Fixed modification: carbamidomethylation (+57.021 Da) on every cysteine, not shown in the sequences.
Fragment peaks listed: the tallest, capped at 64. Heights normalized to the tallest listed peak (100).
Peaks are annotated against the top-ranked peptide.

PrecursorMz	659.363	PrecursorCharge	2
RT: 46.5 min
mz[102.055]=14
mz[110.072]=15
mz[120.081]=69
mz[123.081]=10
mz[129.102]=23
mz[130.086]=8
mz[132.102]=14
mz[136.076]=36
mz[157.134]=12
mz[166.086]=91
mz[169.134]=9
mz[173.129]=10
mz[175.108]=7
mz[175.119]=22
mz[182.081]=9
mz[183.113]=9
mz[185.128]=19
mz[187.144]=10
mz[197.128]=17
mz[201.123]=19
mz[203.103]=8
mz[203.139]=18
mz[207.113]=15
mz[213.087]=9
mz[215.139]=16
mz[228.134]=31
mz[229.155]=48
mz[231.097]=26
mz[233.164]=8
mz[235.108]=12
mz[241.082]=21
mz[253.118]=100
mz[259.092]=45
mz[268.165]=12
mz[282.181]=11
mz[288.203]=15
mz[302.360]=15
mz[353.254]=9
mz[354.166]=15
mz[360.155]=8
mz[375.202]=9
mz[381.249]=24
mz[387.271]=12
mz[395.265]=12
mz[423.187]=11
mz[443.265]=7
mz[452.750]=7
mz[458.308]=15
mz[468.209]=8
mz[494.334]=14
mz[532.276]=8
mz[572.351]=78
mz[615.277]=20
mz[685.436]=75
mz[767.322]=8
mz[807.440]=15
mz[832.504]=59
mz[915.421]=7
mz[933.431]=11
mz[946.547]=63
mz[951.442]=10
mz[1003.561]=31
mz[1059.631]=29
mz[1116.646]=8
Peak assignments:
175.119: y1
288.203: y2
387.271: y3
458.308: y4
572.351: y5
685.436: y6
832.504: y7
946.547: y8
1059.631: y9
259.092: b2
241.082: b2-18
354.166: b3-18
468.209: b4-18
615.277: b5-18
102.055: a1
231.097: a2
228.134: internal LN
375.202: internal LNF
120.081: F immonium
Proposed peptide: EELNFINAVLR (prob. 0.99)
Monoisotopic mass: 1316.7089 Da
Bonds covered: 9 of 10
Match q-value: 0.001
Order not fixed by the main ion series: none

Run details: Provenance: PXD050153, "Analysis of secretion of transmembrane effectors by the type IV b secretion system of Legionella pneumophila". Sample organism: Legionella pneumophila. The proteins were cleaved with trypsin. Peptides were fragmented with HCD and the spectra were recorded on Q Exactive.